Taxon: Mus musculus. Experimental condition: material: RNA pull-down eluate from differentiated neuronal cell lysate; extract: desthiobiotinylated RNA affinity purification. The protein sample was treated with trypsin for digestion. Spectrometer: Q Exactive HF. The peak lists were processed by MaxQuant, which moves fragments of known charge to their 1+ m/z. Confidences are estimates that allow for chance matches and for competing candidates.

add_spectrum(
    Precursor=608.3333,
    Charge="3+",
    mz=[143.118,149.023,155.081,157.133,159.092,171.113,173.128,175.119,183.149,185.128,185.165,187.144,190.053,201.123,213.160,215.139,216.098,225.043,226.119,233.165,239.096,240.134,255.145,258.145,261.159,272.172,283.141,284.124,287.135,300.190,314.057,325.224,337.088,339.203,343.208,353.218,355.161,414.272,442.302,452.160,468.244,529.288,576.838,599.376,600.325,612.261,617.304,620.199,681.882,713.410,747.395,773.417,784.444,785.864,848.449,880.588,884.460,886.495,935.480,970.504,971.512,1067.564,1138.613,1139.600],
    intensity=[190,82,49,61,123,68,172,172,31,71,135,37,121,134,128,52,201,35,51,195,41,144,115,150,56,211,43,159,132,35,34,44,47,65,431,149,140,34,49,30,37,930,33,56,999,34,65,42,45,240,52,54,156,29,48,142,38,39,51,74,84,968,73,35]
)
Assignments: 175.119 y1, 272.172 y2, 343.208 y3, 529.288 y4, 600.325 y5, 713.410 y6, 784.444 y7, 970.504 y9, 1067.564 y10, 171.113 b2, 258.145 b3, 255.145 y2-NH3, 240.134 b3-H2O, 353.218 b4-H2O, 143.118 a2, 155.081 int. PG, 157.133 int. AL-CO, 173.128 int. LS-CO, 185.128 int. AL, 185.165 int. LV-CO, 201.123 int. LS, 213.160 int. LV, 216.098 int. SQ, 226.119 int. APG, 284.124 int. PGE, 287.135 int. SQA, 300.190 int. SLV, 355.161 int. APGE, 468.244 int. PGEAL, 159.092 imm W, 971.512 y9 isotope
Possible identities:
- GLSLVSQAPGEALAWAPR (99%)
Modified residues: none; Calculated monoisotopic mass: 1821.9737 Da; Precursor error: +2.4 ppm; Matched intensity: 79%; Bond coverage: 11 of 17; Protein: tRNA endonuclease ANKZF1 (Ankzf1, Q80UU1); Precursor neutral mass: 1821.978 Da